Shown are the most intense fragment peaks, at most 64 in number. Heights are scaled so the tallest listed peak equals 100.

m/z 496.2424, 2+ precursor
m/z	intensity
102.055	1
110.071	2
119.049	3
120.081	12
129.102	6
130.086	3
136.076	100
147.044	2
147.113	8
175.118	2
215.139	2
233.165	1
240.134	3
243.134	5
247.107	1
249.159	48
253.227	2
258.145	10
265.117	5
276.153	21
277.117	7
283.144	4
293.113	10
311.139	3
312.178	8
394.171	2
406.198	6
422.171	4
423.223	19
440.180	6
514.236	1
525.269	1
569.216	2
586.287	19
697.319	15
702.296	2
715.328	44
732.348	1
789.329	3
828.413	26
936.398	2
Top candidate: YLEYFEK, 99%
Mods: none; Elemental formula: C49H66N8O14; Calculated mass: 990.4698 Da; Mass error: +0.4 ppm; Intensity explained: 91%; Precursor neutral mass: 990.470 Da; Residues the ladder does not order: none
Identified fragments:
102.055	1	imm(E)
110.071	2	?
119.049	3	?
120.081	12	imm(F)
129.102	6	y1-H2O
130.086	3	y1-NH3
136.076	100	imm(Y)
147.044	2	?
147.113	8	y1
175.118	2	?
215.139	2	internal LE-CO
233.165	1	?
240.134	3	?
243.134	5	internal LE
247.107	1	?
249.159	48	a2
253.227	2	?
258.145	10	y2-H2O
265.117	5	internal EY-CO
276.153	21	y2
277.117	7	internal FE
283.144	4	internal YF-CO
293.113	10	internal EY
311.139	3	internal YF
312.178	8	?
394.171	2	?
406.198	6	b3
422.171	4	internal EYF-H2O
423.223	19	y3
440.180	6	internal EYF
514.236	1	?
525.269	1	?
569.216	2	?
586.287	19	y4
697.319	15	y5-H2O
702.296	2	?
715.328	44	y5
732.348	1	?
789.329	3	?
828.413	26	y6
936.398	2	?

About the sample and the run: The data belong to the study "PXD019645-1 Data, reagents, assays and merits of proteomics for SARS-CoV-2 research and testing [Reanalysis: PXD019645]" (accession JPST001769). enzyme=trypsin. Instrument = Orbitrap Fusion Lumos.